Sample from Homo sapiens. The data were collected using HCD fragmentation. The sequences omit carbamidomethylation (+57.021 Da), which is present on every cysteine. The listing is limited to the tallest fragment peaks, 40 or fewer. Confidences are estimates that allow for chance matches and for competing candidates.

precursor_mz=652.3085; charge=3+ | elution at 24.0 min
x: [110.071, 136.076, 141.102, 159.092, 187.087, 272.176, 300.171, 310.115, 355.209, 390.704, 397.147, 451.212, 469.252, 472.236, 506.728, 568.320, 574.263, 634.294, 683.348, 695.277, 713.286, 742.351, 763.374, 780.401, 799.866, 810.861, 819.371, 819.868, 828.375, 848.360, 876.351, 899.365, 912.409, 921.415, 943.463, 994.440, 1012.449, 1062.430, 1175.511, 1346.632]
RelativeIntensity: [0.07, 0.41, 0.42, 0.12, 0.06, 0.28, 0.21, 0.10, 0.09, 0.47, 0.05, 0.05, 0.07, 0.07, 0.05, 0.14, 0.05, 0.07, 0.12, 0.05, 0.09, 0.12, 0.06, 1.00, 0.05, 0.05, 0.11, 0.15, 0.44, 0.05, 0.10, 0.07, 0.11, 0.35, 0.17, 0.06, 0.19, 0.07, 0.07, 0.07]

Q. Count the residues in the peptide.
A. 17 amino acid residues.

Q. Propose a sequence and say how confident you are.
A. IWGN[+0.9840]HSSTQYPDVNHAK - firm, 99%

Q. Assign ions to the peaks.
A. Imm-H at 110.071, Imm-Y at 136.076, Imm-W at 159.092, a2 at 272.176, b2 at 300.171, internal-GN[+0.9840]H at 310.115, y3 at 355.209, y7++ at 390.704, internal-GN[+0.9840]HS at 397.147, y4 at 469.252, y8++ at 472.236, b9++ at 506.728, y5 at 568.320, internal-PDVNHA at 634.294, y6 at 683.348, y13++ at 742.351, y7-NH3 at 763.374, y7 at 780.401, y14++ at 799.866, y15-H2O++ at 819.371, y15-NH3++ at 819.868, y15++ at 828.375, y16-H2O++ at 912.409, y16++ at 921.415, y8 at 943.463, b9-H2O at 994.440, b9 at 1012.449, b10 at 1175.511, y12 at 1346.632